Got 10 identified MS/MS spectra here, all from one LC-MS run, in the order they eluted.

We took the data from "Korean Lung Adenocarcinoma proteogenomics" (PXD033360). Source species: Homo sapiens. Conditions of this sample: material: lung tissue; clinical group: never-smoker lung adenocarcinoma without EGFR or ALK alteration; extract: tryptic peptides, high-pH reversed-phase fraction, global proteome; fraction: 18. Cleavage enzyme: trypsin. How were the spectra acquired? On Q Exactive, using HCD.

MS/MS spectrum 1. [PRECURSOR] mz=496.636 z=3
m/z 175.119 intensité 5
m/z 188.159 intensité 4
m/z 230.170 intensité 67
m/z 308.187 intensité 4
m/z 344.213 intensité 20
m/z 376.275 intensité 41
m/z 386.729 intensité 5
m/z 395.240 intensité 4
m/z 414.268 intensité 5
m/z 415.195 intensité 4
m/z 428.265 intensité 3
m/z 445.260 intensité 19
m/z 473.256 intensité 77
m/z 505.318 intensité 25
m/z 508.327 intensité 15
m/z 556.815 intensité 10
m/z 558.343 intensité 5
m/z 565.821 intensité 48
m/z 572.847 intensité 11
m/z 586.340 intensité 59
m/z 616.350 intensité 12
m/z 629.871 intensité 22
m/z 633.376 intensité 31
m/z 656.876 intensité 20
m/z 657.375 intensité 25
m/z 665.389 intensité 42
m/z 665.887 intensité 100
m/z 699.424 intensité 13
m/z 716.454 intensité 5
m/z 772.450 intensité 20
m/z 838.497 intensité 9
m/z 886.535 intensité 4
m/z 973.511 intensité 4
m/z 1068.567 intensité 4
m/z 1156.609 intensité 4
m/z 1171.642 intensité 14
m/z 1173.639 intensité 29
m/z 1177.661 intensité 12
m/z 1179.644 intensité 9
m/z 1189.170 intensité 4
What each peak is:
| m/z | ion |
|---|---|
| 376.28 | y1 |
| 505.32 | y2 |
| 633.38 | y3 |
| 395.24 | y4++ |
| 508.33 | y6++ |
| 572.85 | y7++ |
| 344.21 | b1 |
| 473.26 | b2 |
| 586.34 | b3 |
| 699.42 | b4 |
| 428.27 | b5++ |
| 556.82 | b7++ |
| 616.35 | y3-NH3 |
| 308.19 | y3-H2O++ |
| 772.45 | y4-NH3 |
| 386.73 | y4-NH3++ |
| 838.50 | b5-NH3 |
| 445.26 | a2 |
| 558.34 | a3 |
| 230.17 | intact tag |
Peptide candidates:
- [+229.1629]-NELIRQEK[+229.1629] (0.99)
PTMs: a TMT 6/10/11-plex tag on the N-terminus and a TMT 6/10/11-plex tag on K8; Intensity explained: 55%; Bonds covered: 7 of 7; Residues whose order the peaks leave open: none

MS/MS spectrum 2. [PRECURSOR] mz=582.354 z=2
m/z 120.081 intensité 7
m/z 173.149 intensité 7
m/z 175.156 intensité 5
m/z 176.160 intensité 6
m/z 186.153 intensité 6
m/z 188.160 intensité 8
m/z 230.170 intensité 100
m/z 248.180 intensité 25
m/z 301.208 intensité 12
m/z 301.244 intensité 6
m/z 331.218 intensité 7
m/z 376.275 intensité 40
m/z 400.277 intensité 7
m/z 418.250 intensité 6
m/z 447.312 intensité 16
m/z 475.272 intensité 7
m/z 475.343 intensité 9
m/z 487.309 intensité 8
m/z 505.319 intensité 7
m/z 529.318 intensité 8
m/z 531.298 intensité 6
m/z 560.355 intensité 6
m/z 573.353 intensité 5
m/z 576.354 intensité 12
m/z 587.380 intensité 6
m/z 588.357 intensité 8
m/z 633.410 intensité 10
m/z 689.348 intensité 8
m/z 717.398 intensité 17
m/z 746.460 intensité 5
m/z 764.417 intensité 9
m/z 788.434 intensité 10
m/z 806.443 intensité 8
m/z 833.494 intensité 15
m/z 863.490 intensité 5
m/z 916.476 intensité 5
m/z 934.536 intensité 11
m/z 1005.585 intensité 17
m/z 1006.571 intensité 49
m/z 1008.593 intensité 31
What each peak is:
| m/z | ion |
|---|---|
| 376.28 | y1 |
| 447.31 | y2 |
| 576.35 | y3 |
| 746.46 | y5 |
| 833.49 | y6 |
| 331.22 | b1 |
| 418.25 | b2 |
| 475.27 | b3 |
| 588.36 | b4 |
| 717.40 | b5 |
| 788.43 | b6 |
| 573.35 | parent-H2O++ |
| 230.17 | intact tag |
Peptide candidates:
- [+229.1629]-TSGLEAK[+229.1629] (0.99)
PTMs: a TMT 6/10/11-plex tag on the N-terminus and a TMT 6/10/11-plex tag on K7; Intensity explained: 46%; Bonds covered: 6 of 6; Protein match: Ran-binding protein 6 (RANBP6, O60518); Residues whose order the peaks leave open: none

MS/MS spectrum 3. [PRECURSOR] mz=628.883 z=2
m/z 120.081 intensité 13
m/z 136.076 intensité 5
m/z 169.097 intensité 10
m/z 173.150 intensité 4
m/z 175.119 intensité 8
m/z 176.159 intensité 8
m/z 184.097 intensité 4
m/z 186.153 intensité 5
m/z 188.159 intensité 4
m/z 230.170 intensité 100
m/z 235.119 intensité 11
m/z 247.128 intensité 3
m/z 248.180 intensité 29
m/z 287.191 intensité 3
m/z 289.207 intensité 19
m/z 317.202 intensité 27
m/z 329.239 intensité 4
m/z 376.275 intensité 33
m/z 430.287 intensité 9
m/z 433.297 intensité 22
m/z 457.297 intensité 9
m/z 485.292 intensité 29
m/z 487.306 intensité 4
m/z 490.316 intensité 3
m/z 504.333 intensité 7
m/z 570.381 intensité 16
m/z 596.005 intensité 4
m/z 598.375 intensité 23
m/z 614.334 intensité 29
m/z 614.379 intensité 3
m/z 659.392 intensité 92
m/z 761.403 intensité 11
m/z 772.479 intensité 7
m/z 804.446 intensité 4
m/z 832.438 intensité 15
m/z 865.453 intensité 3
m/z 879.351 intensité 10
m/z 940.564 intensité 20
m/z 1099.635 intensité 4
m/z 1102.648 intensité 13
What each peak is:
| m/z | ion |
|---|---|
| 376.28 | y1 |
| 433.30 | y2 |
| 659.39 | y4 |
| 772.48 | y5 |
| 940.56 | y7 |
| 317.20 | b1 |
| 485.29 | b3 |
| 598.38 | b4 |
| 289.21 | a1 |
| 457.30 | a3 |
| 570.38 | a4 |
| 169.10 | int(PA) |
| 230.17 | intact tag |
Peptide candidates:
- [+229.1629]-SPAIPEGK[+229.1629] (0.98)
PTMs: a TMT 6/10/11-plex tag on the N-terminus and a TMT 6/10/11-plex tag on K8; Intensity explained: 65%; Bonds covered: 5 of 7; Protein match: Brefeldin A-inhibited guanine nucleotide-exchange protein 3 (ARFGEF3, Q5TH69); Residues whose order the peaks leave open: P2-A3, P5-E6

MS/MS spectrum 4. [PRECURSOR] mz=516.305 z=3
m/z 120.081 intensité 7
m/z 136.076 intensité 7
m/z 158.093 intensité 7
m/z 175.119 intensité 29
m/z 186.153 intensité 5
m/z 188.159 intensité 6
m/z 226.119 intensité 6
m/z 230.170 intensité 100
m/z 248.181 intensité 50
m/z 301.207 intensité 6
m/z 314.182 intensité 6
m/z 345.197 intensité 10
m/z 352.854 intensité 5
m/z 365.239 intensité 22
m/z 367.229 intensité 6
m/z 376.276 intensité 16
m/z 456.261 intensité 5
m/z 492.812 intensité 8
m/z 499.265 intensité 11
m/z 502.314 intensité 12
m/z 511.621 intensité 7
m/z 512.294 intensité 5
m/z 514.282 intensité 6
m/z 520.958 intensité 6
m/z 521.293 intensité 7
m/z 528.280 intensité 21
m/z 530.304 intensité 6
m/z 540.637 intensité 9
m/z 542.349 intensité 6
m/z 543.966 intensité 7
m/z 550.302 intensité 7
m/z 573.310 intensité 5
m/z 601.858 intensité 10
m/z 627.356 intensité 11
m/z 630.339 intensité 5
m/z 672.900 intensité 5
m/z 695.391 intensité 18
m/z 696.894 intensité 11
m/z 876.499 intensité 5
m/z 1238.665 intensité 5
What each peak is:
| m/z | ion |
|---|---|
| 175.12 | y1 |
| 601.86 | y8++ |
| 345.20 | b1 |
| 573.31 | b3 |
| 158.09 | y1-NH3 |
| 499.27 | y4-NH3 |
| 120.08 | imm(F) |
| 230.17 | intact tag |
Peptide candidates:
- [+229.1629]-DVETK[+229.1629]PPFR (0.90)
PTMs: a TMT 6/10/11-plex tag on the N-terminus and a TMT 6/10/11-plex tag on K5; Intensity explained: 37%; Bonds covered: 3 of 8; Protein match: Junctional cadherin 5-associated protein (JCAD, Q9P266); Residues whose order the peaks leave open: V2-E3, T4-F8

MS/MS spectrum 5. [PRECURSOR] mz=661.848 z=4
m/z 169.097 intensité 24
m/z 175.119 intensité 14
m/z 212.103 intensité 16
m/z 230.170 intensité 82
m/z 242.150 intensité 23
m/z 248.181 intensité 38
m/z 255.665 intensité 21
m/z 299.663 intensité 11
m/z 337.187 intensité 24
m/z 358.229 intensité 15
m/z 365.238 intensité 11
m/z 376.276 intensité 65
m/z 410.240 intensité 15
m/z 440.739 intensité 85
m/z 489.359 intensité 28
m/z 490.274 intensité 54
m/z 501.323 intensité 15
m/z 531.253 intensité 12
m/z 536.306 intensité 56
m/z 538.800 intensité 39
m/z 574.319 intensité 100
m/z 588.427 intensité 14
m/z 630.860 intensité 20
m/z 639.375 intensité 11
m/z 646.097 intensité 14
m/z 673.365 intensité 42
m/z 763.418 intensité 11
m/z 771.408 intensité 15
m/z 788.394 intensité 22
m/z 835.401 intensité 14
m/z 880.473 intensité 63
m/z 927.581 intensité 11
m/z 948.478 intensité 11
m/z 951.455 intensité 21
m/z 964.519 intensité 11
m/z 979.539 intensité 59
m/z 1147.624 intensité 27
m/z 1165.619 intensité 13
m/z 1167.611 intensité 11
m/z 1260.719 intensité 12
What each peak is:
| m/z | ion |
|---|---|
| 376.28 | y1 |
| 536.31 | y2 |
| 673.37 | y3 |
| 337.19 | y3++ |
| 788.39 | y4 |
| 951.46 | y5 |
| 358.23 | b1 |
| 531.25 | y6-H2O++ |
| 880.47 | b7-CH4SO |
| 979.54 | b8-CH4SO |
| 1147.62 | b10-CH4SO |
| 1260.72 | b11-CH4SO |
| 574.32 | a3 |
| 410.24 | int(PALQ) |
| 230.17 | intact tag |
Peptide candidates:
- [+229.1629]-QM[+15.9949]PIGGDVPALQLQYDHC[+57.0215]K[+229.1629] (0.90)
PTMs: a TMT 6/10/11-plex tag on the N-terminus, oxidation on M2, carbamidomethylation on C18 and a TMT 6/10/11-plex tag on K19; Intensity explained: 54%; Bonds covered: 6 of 18; Protein match: Utrophin (UTRN, P46939); Residues whose order the peaks leave open: M2-Q14

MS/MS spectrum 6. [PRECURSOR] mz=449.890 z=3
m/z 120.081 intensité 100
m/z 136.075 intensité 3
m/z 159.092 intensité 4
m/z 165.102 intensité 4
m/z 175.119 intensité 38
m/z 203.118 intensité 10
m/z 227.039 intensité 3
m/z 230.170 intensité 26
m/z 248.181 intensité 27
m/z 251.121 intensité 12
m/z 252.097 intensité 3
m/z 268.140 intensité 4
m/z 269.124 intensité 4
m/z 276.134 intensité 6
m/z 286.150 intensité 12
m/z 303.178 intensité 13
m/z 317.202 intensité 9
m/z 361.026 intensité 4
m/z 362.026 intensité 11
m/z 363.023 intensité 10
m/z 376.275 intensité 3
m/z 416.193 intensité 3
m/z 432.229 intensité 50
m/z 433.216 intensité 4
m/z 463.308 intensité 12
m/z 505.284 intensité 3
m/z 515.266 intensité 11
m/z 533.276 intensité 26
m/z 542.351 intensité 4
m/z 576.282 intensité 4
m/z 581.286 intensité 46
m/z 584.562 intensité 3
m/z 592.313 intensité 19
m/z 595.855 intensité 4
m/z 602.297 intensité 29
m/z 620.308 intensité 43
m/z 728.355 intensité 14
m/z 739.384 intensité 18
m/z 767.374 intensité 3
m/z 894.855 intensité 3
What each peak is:
| m/z | ion |
|---|---|
| 175.12 | y1 |
| 303.18 | y2 |
| 581.29 | y4 |
| 728.36 | y5 |
| 317.20 | b1 |
| 432.23 | b2 |
| 533.28 | b3 |
| 620.31 | b4 |
| 767.37 | b5 |
| 286.15 | y2-NH3 |
| 433.22 | y3-NH3 |
| 515.27 | b3-H2O |
| 602.30 | b4-H2O |
| 505.28 | a3 |
| 592.31 | a4 |
| 739.38 | a5 |
| 276.13 | int(FQ) |
| 120.08 | imm(F) |
| 230.17 | intact tag |
Peptide candidates:
- [+229.1629]-SDTSFMFQR (0.99)
PTMs: a TMT 6/10/11-plex tag on the N-terminus; Intensity explained: 77%; Bonds covered: 7 of 8; Protein match: Annexin A4 (ANXA4, P09525); Residues whose order the peaks leave open: M6-F7

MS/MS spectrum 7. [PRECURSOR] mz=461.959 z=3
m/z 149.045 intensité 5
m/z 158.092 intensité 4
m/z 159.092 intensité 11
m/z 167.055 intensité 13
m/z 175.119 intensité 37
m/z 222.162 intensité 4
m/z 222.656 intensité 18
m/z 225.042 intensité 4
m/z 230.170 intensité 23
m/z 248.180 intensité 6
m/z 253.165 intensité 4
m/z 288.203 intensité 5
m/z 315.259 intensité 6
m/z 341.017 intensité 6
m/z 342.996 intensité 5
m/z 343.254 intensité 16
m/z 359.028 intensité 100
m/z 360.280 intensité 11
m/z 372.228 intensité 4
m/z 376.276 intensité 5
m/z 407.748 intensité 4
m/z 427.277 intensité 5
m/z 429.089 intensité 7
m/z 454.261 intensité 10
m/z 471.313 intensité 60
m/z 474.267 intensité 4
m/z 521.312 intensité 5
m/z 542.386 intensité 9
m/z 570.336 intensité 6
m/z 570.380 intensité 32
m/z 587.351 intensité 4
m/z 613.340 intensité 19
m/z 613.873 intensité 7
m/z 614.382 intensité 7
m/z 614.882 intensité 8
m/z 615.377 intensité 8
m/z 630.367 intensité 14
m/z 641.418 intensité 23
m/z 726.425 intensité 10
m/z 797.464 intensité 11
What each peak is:
| m/z | ion |
|---|---|
| 175.12 | y1 |
| 222.66 | y3++ |
| 630.37 | y5 |
| 372.23 | y6++ |
| 407.75 | y7++ |
| 521.31 | y9++ |
| 343.25 | b1 |
| 471.31 | b2 |
| 570.38 | b3 |
| 641.42 | b4 |
| 158.09 | y1-NH3 |
| 427.28 | y3-NH3 |
| 613.34 | y5-NH3 |
| 726.43 | y6-NH3 |
| 797.46 | y7-NH3 |
| 315.26 | a1 |
| 542.39 | a3 |
| 230.17 | intact tag |
Peptide candidates:
- [+229.1629]-LQVALGELRR (0.99)
PTMs: a TMT 6/10/11-plex tag on the N-terminus; Intensity explained: 55%; Bonds covered: 7 of 9; Protein match: E3 ubiquitin-protein ligase TRIM21 (TRIM21, P19474); Residues whose order the peaks leave open: G6-E7, L8-R9

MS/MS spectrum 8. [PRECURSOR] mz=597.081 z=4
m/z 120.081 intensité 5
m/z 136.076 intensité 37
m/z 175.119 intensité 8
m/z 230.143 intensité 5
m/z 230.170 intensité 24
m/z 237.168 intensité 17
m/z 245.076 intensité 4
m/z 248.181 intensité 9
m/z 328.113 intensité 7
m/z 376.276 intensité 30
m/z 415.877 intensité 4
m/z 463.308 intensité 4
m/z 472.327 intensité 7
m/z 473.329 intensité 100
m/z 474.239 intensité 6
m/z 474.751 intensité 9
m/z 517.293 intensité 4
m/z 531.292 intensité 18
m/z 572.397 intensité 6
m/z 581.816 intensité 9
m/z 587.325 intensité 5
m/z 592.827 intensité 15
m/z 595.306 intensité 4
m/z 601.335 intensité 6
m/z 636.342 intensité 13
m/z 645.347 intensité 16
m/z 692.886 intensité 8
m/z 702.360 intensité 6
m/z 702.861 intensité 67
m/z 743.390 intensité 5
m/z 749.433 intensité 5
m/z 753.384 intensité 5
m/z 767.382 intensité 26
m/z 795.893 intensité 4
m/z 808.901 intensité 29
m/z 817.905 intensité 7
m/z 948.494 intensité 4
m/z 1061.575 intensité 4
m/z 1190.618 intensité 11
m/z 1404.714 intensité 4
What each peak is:
| m/z | ion |
|---|---|
| 175.12 | y1 |
| 230.14 | y3++ |
| 601.34 | y10++ |
| 474.24 | b2 |
| 587.33 | b3 |
| 592.83 | b8++ |
| 636.34 | b9++ |
| 692.89 | b10++ |
| 749.43 | b11++ |
| 230.17 | intact tag |
Peptide candidates:
- [+229.1629]-DEIVRLNDSILQATEQRR (0.90)
PTMs: a TMT 6/10/11-plex tag on the N-terminus; Intensity explained: 17%; Bonds covered: 8 of 17; Protein match: Desmoplakin (DSP, P15924); Residues whose order the peaks leave open: D1-E2, V4-D8, Q12-E15, Q16-R17

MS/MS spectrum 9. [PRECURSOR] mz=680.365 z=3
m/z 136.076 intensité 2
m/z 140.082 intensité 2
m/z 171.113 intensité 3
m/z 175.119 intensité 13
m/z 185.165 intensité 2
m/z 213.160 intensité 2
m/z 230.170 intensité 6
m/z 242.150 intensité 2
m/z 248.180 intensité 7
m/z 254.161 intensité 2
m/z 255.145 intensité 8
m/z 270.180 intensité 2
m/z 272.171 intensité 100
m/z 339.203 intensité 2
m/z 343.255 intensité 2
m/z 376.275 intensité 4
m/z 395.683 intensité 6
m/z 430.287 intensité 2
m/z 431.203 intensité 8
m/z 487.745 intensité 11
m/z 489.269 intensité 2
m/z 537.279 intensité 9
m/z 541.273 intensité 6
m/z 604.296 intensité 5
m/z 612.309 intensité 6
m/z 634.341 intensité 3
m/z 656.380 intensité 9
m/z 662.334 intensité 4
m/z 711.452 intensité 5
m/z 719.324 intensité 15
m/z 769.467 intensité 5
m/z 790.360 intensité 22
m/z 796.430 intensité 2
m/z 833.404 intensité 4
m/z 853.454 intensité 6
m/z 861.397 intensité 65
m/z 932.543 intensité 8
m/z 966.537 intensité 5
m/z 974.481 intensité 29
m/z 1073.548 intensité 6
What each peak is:
| m/z | ion |
|---|---|
| 175.12 | y1 |
| 272.17 | y2 |
| 541.27 | y5 |
| 612.31 | y6 |
| 796.43 | y8 |
| 853.45 | y9 |
| 966.54 | y10 |
| 489.27 | b2 |
| 604.30 | b3 |
| 719.32 | b4 |
| 790.36 | b5 |
| 861.40 | b6 |
| 974.48 | b7 |
| 1073.55 | b8 |
| 254.16 | y2-H2O |
| 255.15 | y2-NH3 |
| 833.40 | a6 |
| 171.11 | int(LG) |
| 185.17 | int(IV-CO) |
| 213.16 | int(IV) |
| 242.15 | int(LGA) |
| 270.18 | int(VLG) |
| 339.20 | int(LAGP) |
| 230.17 | intact tag |
Peptide candidates:
- [+229.1629]-C[+57.0215]VDDAAIVLGALAGPDPR (0.99)
PTMs: a TMT 6/10/11-plex tag on the N-terminus and carbamidomethylation on C1; Intensity explained: 78%; Bonds covered: 13 of 17; Protein match: Glutamyl-tRNA(Gln) amidotransferase subunit A, mitochondrial (QRSL1, Q9H0R6); Residues whose order the peaks leave open: C1-V2, A11-L12, G14-D16

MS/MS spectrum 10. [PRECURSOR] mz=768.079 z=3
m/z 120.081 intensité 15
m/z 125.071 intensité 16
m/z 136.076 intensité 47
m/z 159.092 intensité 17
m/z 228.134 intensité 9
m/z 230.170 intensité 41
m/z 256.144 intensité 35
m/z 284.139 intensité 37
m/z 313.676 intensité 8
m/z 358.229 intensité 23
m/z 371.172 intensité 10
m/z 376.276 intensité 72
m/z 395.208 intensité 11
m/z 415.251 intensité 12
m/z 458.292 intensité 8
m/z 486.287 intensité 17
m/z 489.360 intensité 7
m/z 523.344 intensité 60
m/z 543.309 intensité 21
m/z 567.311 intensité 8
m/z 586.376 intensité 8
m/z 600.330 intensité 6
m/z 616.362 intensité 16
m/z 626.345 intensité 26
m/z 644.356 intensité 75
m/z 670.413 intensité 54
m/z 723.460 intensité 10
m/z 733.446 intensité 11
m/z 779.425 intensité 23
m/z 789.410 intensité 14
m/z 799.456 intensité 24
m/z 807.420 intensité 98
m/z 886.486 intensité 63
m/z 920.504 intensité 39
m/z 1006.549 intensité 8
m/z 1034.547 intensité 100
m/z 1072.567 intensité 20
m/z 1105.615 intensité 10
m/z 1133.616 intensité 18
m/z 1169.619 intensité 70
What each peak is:
| m/z | ion |
|---|---|
| 376.28 | y1 |
| 523.34 | y2 |
| 670.41 | y3 |
| 799.46 | y4 |
| 886.49 | y5 |
| 1072.57 | y6 |
| 1169.62 | y7 |
| 358.23 | b1 |
| 415.25 | b2 |
| 486.29 | b3 |
| 543.31 | b4 |
| 644.36 | b5 |
| 807.42 | b6 |
| 920.50 | b7 |
| 1034.55 | b8 |
| 1133.62 | b9 |
| 626.35 | b5-H2O |
| 789.41 | b6-H2O |
| 458.29 | a3 |
| 616.36 | a5 |
| 779.43 | a6 |
| 1006.55 | a8 |
| 1105.62 | a9 |
| 228.13 | int(LN) |
| 256.14 | int(PW-CO) |
| 284.14 | int(PW) |
| 371.17 | int(PWS) |
| 120.08 | imm(F) |
| 136.08 | imm(Y) |
| 159.09 | imm(W) |
| 230.17 | intact tag |
Peptide candidates:
- [+229.1629]-QGAGTYLNVPWSEFFK[+229.1629] (0.99)
PTMs: a TMT 6/10/11-plex tag on the N-terminus and a TMT 6/10/11-plex tag on K16; Intensity explained: 93%; Bonds covered: 15 of 15; Protein match: L-fucose kinase (FCSK, Q8N0W3); Residues whose order the peaks leave open: none